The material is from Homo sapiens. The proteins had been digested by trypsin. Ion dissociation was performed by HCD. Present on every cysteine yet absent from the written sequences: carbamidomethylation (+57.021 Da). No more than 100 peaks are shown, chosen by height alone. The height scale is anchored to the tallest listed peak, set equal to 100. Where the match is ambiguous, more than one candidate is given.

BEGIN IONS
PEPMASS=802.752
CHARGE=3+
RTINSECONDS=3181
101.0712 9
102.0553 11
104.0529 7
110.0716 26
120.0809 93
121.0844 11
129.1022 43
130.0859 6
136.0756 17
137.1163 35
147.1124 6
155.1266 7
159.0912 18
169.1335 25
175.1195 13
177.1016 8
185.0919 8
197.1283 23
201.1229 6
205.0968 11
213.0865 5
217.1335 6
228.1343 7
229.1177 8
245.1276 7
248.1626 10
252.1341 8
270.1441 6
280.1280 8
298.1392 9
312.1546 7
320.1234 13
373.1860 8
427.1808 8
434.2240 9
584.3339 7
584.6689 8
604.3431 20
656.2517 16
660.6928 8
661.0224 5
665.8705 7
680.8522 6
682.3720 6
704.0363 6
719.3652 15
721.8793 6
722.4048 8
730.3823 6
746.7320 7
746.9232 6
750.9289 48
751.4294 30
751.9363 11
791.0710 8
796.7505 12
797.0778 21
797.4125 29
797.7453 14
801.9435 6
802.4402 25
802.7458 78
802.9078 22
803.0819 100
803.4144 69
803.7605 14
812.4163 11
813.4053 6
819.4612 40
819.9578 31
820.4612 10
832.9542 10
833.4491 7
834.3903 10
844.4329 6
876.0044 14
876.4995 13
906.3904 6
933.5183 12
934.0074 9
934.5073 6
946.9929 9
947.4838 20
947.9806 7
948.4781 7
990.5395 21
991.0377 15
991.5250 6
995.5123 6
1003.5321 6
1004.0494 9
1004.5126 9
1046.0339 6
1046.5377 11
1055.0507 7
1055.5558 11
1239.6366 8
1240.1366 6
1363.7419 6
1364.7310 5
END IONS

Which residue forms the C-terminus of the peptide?
The residue is arginine (R).

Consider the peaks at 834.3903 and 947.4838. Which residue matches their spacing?
Measured gap 113.0935 versus residue mass 113.0841: a match to leucine or isoleucine (L/I).

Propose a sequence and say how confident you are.
[-17.0265]-QSVENDIHGLRKVIDDTNITR 0.99

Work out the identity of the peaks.
101.0712 (imm. Q), 102.0553 (imm. E), 110.0716 (imm. H), 175.1195 (y(1)), 270.1441 (a(3)), 280.1280 (b(3)-H2O), 298.1392 (b(3)), 427.1808 (b(4)), 604.3431 (y(5)), 656.2517 (b(6)), 665.8705 (y(11)++), 680.8522 (b(12)++), 719.3652 (y(6)), 721.8793 (b(13)-NH3++), 722.4048 (y(12)++), 730.3823 (b(13)++), 750.9289 (y(13)++), 751.4294 (y(13)++ M+1), 751.9363 (y(13)++ M+2), 796.7505 (p-H2O+++), 797.0778 (p-NH3+++), 797.4125 (p-NH3+++ M+1), 797.7453 (p-NH3+++ M+2), 802.7458 (p+++), 803.0819 (p+++ M+1), 803.4144 (p+++ M+2), 819.4612 (y(14)++), 819.9578 (y(14)++ M+1), 820.4612 (y(14)++ M+2), 834.3903 (y(7)), 844.4329 (b(15)++), 876.0044 (y(15)++), 876.4995 (y(15)++ M+1), 906.3904 (b(8)), 933.5183 (y(16)++), 947.4838 (y(8)), 990.5395 (y(17)++), 991.0377 (y(17)++ M+1), 1046.0339 (y(18)-H2O++), 1046.5377 (y(9)), 1055.0507 (y(18)++), 1055.5558 (y(18)++ M+1)

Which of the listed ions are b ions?
b3, b4, b6, b8, b12, b13 and b15.

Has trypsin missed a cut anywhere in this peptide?
The count is 2, after R11 and K12.